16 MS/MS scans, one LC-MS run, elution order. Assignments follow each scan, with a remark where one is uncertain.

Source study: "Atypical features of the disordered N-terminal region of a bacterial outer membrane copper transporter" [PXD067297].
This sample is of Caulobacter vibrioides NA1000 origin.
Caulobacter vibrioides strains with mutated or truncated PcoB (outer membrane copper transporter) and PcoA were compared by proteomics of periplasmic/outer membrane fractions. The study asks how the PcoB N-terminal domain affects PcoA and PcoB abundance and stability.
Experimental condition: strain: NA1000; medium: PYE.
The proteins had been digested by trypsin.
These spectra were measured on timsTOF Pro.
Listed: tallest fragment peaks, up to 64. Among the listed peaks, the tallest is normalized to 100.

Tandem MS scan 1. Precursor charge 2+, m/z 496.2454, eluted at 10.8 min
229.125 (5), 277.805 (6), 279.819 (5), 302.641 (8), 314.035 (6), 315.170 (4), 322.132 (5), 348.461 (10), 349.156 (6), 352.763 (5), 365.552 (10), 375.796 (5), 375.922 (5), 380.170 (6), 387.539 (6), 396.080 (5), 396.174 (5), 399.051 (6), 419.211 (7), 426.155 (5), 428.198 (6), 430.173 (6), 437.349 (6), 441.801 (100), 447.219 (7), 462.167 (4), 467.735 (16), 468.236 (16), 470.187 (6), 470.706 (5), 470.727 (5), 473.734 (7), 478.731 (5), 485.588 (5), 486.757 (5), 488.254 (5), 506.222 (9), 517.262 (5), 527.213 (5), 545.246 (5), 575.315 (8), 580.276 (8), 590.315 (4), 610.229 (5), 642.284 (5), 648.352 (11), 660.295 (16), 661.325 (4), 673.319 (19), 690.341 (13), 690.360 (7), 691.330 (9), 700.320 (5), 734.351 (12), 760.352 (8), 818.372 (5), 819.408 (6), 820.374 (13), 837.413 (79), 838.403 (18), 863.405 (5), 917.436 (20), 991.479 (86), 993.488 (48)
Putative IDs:
#1 GPFDKDGQK (0.99)
Fragment annotation: p at 991.479, y7 at 837.413, y8-NH3 at 917.436, y6-NH3 at 673.319, y8(2+) at 467.735, y8(2+)+i at 468.236, b6 at 660.295, y6 at 690.341, y7-NH3 at 820.374, int(FDKD) at 506.222, y5 at 575.315, y7(2+) at 419.211, y4 at 447.219, y7-H2O at 819.408, int(PFDK) at 488.254, b6-H2O at 642.284, y3-NH3 at 315.170

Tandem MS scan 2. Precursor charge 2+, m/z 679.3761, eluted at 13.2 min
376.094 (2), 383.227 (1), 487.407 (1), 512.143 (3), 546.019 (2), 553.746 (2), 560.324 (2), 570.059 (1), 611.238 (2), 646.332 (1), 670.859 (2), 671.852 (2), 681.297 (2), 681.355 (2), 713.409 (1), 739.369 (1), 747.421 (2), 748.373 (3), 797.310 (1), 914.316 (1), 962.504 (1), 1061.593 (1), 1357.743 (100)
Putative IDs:
#1 AARPTLHLEHGR (0.90)
Fragment annotation: p at 1357.743, y6 at 748.373, p-NH3(2+) at 670.859, b7 at 747.421, y8 at 962.504

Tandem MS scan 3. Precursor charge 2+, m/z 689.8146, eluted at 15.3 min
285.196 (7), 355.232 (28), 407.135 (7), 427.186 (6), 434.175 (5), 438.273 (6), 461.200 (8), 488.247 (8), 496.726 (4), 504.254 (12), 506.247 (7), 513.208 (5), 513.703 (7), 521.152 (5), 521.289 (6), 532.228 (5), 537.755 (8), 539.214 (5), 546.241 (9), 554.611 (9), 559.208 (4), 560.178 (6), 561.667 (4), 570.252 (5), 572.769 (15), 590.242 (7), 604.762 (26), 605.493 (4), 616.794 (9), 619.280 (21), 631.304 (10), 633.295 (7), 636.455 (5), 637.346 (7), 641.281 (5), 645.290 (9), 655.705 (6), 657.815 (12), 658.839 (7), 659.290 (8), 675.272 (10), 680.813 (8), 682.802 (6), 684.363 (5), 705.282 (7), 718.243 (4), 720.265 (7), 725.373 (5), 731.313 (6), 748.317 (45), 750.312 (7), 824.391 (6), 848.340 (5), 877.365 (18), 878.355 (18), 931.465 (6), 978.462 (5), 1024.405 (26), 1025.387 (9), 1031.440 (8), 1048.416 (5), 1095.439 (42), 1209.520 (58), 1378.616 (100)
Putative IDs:
#1 AVLAM(+15.99)EEDGQSGR (0.99)
Fragment annotation: y7 at 748.317, y10 at 1095.439, b4 at 355.232, y11(2+) at 604.762, y9 at 1024.405, y6 at 619.280, y8 at 877.365, y11-CH4SO(2+) at 572.769, y5 at 504.254, p-CH4SO(2+) at 657.815, b6 at 631.304, y12-H2O(2+) at 645.290, y10-CH4SO at 1031.440, p-H2O(2+) at 680.813, b5-CH4SO at 438.273, int(M(+15.99)EED) at 521.152, y10-H2O(2+) at 539.214

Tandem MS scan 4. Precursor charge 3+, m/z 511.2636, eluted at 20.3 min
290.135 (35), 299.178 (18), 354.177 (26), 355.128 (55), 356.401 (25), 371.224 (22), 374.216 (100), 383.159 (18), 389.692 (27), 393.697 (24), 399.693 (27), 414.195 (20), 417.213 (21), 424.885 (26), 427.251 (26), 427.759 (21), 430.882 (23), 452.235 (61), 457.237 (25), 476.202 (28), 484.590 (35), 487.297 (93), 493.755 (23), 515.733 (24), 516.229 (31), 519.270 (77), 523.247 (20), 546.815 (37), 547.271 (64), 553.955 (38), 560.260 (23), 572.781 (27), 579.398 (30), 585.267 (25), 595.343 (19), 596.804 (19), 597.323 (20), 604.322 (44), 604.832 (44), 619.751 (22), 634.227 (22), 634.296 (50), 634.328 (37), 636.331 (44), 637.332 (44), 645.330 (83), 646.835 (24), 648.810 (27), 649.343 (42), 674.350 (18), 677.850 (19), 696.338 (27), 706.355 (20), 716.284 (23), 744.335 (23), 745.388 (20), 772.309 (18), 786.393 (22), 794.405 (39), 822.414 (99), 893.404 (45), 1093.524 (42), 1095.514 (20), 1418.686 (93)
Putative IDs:
#1 LEPVTVDHHDELK (0.99)
Fragment annotation: y12 at 1418.686, y11(2+) at 645.330, y9(2+) at 547.271, y7 at 893.404, y11-H2O(2+) at 636.331, y9 at 1093.524, y6(2+) at 389.692, y3-H2O at 371.224, y10(2+) at 596.804

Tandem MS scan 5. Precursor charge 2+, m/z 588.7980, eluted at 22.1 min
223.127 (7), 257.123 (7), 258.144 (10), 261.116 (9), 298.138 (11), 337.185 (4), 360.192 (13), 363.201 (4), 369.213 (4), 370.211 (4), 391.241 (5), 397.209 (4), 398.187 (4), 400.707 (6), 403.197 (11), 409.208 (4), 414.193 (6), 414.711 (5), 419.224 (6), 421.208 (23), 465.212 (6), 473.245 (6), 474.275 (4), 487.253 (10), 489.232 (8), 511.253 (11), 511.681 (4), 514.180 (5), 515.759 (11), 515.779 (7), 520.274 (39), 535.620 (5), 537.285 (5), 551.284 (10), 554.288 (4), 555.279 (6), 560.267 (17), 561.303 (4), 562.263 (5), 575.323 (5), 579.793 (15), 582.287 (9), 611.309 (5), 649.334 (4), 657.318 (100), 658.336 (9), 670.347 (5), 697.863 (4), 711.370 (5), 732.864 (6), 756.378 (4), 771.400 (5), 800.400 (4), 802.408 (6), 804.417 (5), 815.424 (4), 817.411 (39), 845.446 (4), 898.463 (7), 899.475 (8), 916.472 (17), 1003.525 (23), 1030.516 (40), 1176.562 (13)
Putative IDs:
#1 EKYVPAEVGGAG (0.99)
Fragment annotation: y8 at 657.318, b10 at 1030.516, b7 at 817.411, b4 at 520.274, b3 at 421.208, b8 at 916.472, y7 at 560.267, p-H2O(2+) at 579.793, y5 at 360.192, b3-H2O at 403.197, int(PAEVGG) at 511.253, b10(2+) at 515.759, int(PAE) at 298.138, b9(2+) at 487.253, b2 at 258.144, b11(2+) at 551.284, y4 at 261.116, b8-H2O+i at 899.475, y6 at 489.232, b8-H2O at 898.463, b6-H2O at 670.347, int(VPAE) at 397.209, b7(2+) at 409.208, y9 at 756.378

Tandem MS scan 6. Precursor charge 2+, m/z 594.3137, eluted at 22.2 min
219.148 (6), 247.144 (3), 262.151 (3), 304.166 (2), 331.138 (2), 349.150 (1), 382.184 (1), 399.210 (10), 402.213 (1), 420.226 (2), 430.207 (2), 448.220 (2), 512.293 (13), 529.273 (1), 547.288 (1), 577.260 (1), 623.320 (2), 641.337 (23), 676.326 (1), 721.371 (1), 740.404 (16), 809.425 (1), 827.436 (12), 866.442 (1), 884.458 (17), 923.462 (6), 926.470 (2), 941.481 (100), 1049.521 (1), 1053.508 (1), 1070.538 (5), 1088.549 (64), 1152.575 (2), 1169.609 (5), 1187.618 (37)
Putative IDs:
#1 VFGGSVELHSR (0.99)
Fragment annotation: y9 at 941.481, y10 at 1088.549, p at 1187.618, y5 at 641.337, y8 at 884.458, y6 at 740.404, y4 at 512.293, y7 at 827.436, y3 at 399.210, a2 at 219.148, y9-H2O at 923.462, y10-H2O at 1070.538, b2 at 247.144, y2 at 262.151, b3 at 304.166, a5 at 420.226, b5-H2O at 430.207, b5 at 448.220, y5-H2O at 623.320, b9 at 926.470, b6-H2O at 529.273, y8-H2O at 866.442, int(FGGS) at 349.150, b6 at 547.288, b7 at 676.326, y7-H2O at 809.425, y3-NH3 at 382.184

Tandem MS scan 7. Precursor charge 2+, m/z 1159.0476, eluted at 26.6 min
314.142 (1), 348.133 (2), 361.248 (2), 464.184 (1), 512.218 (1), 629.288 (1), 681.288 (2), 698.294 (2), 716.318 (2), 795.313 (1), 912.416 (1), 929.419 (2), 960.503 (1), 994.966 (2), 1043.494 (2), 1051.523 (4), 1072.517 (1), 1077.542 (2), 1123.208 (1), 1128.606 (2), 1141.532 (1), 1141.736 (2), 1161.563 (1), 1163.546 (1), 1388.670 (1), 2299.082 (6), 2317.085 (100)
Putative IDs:
#1 TDGGQASVNVNAQDAQEGDVTIK (0.60)
#2 none of these (0.40)
Fragment annotation: p at 2317.085, b11 at 1043.494, y3 at 361.248, b10 at 929.419, b8 at 716.318, y9 at 960.503, y13 at 1388.670, b10-NH3 at 912.416, b6-H2O at 512.218

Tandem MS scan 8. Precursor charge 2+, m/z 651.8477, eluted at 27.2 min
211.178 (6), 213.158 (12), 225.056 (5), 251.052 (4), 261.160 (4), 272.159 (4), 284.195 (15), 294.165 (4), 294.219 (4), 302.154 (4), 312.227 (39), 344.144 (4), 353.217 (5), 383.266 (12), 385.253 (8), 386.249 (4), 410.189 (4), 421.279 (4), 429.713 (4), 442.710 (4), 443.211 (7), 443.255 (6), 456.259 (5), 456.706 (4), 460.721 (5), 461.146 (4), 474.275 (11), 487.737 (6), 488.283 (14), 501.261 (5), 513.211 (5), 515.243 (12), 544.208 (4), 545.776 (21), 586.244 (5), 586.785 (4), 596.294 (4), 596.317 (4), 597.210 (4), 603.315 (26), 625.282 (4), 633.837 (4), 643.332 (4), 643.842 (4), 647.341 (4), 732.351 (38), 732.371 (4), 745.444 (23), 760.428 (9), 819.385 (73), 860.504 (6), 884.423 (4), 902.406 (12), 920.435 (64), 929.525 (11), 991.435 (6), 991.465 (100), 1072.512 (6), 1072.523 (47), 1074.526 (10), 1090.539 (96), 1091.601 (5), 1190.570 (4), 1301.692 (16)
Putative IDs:
#1 LVVATSEDEIAR (0.99)
Fragment annotation: y9 at 991.465, y10 at 1090.539, y7 at 819.385, y8 at 920.435, y10-H2O at 1072.523, b3 at 312.227, y6 at 732.351, y5 at 603.315, y10(2+) at 545.776, y4 at 488.283, b4 at 383.266, b2 at 213.158, y8(2+) at 460.721, b3-H2O at 294.219, y7(2+) at 410.189, p-NH3(2+) at 643.332, int(VAT) at 272.159, y11-NH3(2+) at 586.785

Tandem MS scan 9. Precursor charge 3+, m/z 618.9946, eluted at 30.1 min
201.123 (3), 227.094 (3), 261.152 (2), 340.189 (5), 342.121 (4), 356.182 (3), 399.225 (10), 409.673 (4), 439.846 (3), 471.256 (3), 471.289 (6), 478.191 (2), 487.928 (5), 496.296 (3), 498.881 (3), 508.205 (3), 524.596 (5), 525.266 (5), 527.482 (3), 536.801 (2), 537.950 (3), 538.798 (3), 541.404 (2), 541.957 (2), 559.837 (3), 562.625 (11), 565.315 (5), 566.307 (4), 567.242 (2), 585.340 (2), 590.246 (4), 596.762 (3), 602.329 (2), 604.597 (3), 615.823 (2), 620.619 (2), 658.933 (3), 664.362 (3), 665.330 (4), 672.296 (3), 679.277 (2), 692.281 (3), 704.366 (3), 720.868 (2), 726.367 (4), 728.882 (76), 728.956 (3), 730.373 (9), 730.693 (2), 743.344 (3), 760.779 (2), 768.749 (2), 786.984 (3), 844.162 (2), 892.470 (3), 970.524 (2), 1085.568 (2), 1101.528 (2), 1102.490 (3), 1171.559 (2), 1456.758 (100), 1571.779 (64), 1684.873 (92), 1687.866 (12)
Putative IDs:
#1 AVIDPETGRPAYNPLNK (0.99)
Fragment annotation: y13 at 1456.758, y15 at 1684.873, y13(2+) at 728.882, y14 at 1571.779, b4 at 399.225, y4 at 471.289, y10(2+) at 565.315, y14(3+) at 524.596, b7 at 726.367, y16(2+) at 892.470, y9(2+) at 536.801, y2 at 261.152, y5 at 585.340, y11(2+) at 615.823

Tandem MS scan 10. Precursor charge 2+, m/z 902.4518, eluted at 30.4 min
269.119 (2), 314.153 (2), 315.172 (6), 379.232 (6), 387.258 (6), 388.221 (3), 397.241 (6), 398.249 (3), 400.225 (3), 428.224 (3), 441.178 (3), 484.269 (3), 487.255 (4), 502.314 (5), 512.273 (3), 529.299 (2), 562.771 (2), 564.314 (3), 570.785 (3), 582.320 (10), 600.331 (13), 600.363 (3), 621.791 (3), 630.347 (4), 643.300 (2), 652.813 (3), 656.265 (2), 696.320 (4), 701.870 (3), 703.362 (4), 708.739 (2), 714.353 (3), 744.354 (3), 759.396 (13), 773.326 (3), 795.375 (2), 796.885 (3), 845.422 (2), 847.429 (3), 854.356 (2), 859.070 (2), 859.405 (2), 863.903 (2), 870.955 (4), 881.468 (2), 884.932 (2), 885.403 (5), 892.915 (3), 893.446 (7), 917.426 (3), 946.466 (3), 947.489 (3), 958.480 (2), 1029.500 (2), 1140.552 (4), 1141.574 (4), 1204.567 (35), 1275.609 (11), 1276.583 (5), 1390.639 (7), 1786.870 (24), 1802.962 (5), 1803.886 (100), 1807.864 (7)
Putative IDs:
#1 TLTVNAPM(+15.99)NSEELVNR (0.90)
Fragment annotation: p at 1803.886, y10 at 1204.567, y6 at 759.396, b6 at 600.331, y11 at 1275.609, b6-H2O at 582.320, p-H2O(2+) at 893.446, b4-H2O at 397.241, y5 at 630.347, b5-NH3 at 512.273, b9 at 958.480, b5 at 529.299, y14(2+) at 795.375

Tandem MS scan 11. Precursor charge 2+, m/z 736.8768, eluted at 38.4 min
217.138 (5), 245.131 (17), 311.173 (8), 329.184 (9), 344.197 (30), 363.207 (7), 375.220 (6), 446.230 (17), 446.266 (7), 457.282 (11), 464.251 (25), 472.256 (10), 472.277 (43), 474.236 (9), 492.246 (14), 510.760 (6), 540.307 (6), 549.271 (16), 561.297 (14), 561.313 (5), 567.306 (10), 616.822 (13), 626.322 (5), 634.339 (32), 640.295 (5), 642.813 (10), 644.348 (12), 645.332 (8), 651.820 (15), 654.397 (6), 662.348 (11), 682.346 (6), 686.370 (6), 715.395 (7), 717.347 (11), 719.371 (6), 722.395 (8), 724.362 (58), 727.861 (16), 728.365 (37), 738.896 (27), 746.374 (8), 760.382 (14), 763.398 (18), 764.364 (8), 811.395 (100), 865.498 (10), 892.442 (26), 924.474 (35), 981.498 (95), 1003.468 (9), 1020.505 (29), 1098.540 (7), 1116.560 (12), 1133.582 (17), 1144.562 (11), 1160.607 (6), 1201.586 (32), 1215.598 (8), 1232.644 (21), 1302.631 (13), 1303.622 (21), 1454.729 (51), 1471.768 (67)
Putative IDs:
#1 GLTGYGLSYDLSAR (0.99)
Fragment annotation: y7 at 811.395, y9 at 981.498, y6 at 724.362, p-NH3(2+) at 728.365, y8 at 924.474, y11 at 1201.586, a5 at 464.251, b6 at 549.271, p-H2O(2+) at 727.861, y12(2+) at 651.820, b5 at 492.246, y5 at 561.297, y12 at 1302.631, b7-H2O at 644.348, y10 at 1144.562, b7 at 662.348, y12-H2O(2+) at 642.813, b4 at 329.184, b5-H2O at 474.236, b4-H2O at 311.173, y4 at 446.266

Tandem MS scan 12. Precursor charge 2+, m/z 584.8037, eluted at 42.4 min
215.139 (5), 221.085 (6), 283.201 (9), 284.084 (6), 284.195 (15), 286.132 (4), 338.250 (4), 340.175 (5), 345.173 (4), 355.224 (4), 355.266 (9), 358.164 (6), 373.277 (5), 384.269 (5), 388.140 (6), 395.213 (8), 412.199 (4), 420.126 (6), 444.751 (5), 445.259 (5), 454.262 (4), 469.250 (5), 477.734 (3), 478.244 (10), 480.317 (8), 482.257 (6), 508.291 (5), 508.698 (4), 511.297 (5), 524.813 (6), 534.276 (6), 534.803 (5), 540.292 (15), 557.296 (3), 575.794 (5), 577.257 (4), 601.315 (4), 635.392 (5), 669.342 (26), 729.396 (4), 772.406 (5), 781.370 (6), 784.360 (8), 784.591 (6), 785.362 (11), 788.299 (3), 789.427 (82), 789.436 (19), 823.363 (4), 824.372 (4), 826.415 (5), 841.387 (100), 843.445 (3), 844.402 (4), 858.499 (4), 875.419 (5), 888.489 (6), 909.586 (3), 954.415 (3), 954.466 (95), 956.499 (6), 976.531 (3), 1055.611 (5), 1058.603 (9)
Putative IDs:
#1 TLIGDEAFFR (0.99)
Fragment annotation: y7 at 841.387, y8 at 954.466, y5 at 669.342, y4 at 540.292, int(LIG) at 284.195, y6 at 784.360, y9(2+) at 534.276, b5-H2O at 482.257, p-H2O(2+) at 575.794, y3 at 469.250, b2 at 215.139, y7-NH3 at 824.372, y7-H2O at 823.363, y8(2+) at 477.734

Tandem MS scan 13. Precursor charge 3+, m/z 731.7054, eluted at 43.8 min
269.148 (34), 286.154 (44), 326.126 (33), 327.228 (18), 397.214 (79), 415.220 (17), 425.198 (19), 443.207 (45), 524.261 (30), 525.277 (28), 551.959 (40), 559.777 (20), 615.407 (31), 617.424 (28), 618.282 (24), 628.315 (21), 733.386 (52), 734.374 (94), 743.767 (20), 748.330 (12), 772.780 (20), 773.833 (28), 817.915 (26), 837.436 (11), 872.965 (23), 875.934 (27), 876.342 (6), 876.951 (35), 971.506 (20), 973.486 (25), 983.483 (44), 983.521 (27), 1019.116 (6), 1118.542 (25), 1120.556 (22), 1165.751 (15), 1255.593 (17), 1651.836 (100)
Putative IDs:
#1 EVDVVWPIHC(+57.02)GPEIGVASTK (0.90)
Fragment annotation: y15 at 1651.836, y14(2+) at 733.386, b4 at 443.207, b5-H2O at 524.261, y16(2+) at 875.934, y15-NH3(2+) at 817.915, b18(2+) at 973.486, y11 at 1118.542, y12(2+) at 628.315, y11(2+) at 559.777, b4-H2O at 425.198, a4 at 415.220, y12 at 1255.593

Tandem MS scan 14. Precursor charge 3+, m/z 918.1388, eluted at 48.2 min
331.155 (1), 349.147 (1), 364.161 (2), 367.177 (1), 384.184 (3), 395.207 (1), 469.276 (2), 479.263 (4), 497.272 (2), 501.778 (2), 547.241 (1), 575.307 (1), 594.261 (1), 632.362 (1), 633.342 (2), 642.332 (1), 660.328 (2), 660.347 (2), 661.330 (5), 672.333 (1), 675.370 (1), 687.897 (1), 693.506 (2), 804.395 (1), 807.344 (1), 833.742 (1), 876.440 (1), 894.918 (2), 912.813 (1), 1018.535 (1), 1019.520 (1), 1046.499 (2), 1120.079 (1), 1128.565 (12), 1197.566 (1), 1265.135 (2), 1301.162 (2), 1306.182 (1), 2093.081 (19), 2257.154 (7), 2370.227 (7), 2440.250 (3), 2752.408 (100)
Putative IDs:
#1 GPASALYGSDGLAGSVSFITKDPSDIVK (0.90)
Fragment annotation: p at 2752.408, y21 at 2093.081, y22(2+) at 1128.565, b6-H2O at 479.263, b5 at 384.184, y24 at 2440.250, a6 at 469.276, b7 at 660.328, b6 at 497.272, y9(2+) at 501.778, b9 at 804.395, y12(2+) at 675.370, b7-H2O at 642.332, b25(2+) at 1197.566, y22-NH3(2+) at 1120.079, y20(2+) at 1018.535

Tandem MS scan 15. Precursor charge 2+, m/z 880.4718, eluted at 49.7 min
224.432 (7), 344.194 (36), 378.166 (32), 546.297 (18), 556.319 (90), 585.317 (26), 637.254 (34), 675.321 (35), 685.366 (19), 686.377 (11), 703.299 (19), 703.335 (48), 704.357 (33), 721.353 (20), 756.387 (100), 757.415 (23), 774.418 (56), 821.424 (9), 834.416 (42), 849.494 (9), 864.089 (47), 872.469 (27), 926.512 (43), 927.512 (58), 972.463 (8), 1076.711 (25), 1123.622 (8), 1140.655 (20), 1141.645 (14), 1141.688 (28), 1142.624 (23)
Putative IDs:
#1 TEFLETLGLAEPGLNR (0.90)
Fragment annotation: y7 at 756.387, y5 at 556.319, b6-H2O at 703.335, y9 at 926.512, b7 at 834.416, b3 at 378.166, y11 at 1140.655, b6 at 721.353, y6 at 685.366, y15-NH3(2+) at 821.424, y11-NH3 at 1123.622

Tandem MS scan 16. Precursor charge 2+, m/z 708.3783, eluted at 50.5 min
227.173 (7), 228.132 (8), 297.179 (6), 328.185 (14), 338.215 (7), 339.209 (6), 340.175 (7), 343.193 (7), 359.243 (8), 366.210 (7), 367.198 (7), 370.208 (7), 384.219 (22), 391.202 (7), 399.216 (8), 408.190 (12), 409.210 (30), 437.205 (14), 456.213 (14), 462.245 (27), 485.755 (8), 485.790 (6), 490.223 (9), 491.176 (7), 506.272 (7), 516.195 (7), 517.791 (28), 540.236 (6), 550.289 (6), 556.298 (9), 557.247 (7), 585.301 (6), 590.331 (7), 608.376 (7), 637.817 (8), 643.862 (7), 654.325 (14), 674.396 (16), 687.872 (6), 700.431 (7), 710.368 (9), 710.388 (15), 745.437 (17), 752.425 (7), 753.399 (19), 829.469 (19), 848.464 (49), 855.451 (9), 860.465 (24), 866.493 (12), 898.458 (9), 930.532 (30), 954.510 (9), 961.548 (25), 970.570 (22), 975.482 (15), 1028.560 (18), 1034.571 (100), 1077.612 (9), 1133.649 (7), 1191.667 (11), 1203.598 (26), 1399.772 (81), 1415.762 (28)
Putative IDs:
#1 LVDLDDALVTWR (0.99)
Fragment annotation: y3 at 462.245, y10 at 1203.598, y7 at 860.465, y6 at 745.437, y5 at 674.396, y8 at 975.482, b3 at 328.185, b8 at 855.451, b9 at 954.510, b5 at 556.298